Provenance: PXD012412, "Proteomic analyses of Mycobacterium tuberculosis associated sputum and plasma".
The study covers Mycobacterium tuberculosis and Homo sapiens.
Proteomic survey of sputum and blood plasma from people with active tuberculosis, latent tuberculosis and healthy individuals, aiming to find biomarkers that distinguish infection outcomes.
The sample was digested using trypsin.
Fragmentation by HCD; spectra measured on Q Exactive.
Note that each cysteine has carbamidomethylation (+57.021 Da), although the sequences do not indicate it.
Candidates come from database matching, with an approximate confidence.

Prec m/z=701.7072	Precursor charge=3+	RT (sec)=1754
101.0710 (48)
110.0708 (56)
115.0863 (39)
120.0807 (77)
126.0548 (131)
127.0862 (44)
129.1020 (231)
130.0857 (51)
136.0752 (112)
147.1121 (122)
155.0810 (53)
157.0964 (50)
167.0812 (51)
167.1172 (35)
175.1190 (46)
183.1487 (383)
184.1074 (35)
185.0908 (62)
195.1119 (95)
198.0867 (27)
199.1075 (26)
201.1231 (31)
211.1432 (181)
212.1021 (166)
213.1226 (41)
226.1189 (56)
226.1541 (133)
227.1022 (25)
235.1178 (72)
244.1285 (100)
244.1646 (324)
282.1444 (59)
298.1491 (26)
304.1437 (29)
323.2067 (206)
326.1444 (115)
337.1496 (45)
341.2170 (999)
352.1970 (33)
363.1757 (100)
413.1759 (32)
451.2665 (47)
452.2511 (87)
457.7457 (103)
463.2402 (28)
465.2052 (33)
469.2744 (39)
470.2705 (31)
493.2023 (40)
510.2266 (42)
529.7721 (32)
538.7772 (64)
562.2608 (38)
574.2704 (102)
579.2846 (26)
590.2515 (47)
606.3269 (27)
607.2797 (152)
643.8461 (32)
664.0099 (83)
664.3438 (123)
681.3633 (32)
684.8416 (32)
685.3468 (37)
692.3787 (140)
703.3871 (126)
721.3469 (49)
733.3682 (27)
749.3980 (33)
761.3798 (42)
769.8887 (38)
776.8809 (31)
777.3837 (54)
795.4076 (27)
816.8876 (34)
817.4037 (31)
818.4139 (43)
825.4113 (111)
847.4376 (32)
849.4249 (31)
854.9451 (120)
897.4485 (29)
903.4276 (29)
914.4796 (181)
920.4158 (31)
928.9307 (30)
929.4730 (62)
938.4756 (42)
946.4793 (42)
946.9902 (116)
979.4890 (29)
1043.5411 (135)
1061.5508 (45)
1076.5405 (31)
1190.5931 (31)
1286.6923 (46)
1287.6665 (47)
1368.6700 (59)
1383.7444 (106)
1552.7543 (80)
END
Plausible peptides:
  LPPSPNNPPKFPNPHQPPK (prob. 99%)
Calculated mass: 2102.1061 Da; Mass error: -3.0 ppm; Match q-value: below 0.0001; Source protein: Mucin-7 (MUC7, Q8TAX7); Organism: Homo sapiens; Residues whose order the peaks leave open: P3-S4, P5-N6
Fragment matches: 101.0710: imm Q, 110.0708: imm H, 120.0807: imm F, 129.1020: y1-H2O, 130.0857: y1-NH3, 147.1121: y1, 157.0964: int PS-CO, 167.0812: int PS-H2O, 167.1172: int PP-CO, 183.1487: a2, 184.1074: int PN-CO, 185.0908: int PS, 195.1119: int PP, 211.1432: b2, 212.1021: int PN, 226.1189: int QP, 226.1541: y2-H2O, 235.1178: int PH, 244.1646: y2, 282.1444: int PPS, 323.2067: y3-H2O, 326.1444: int PNN, 341.2170: y3, 352.1970: y6^2, 363.1757: int PHQ, 413.1759: int SPNN, 451.2665: y4-H2O, 452.2511: y4-NH3, 457.7457: y8^2, 469.2744: y4, 510.2266: int PSPNN, 574.2704: int PNPHQ, 606.3269: b6, 607.2797: int PPSPNN, 643.8461: b12^2, 664.0099: y18^3, 664.3438: y18^3+i, 692.3787: y12^2, 703.3871: y6, 749.3980: b14^2, 854.9451: y15^2, 897.4485: b9-NH3, 914.4796: b9, 938.4756: y17-NH3^2, 946.9902: y17^2, 1061.5508: y9, 1286.6923: b12, 1383.7444: y12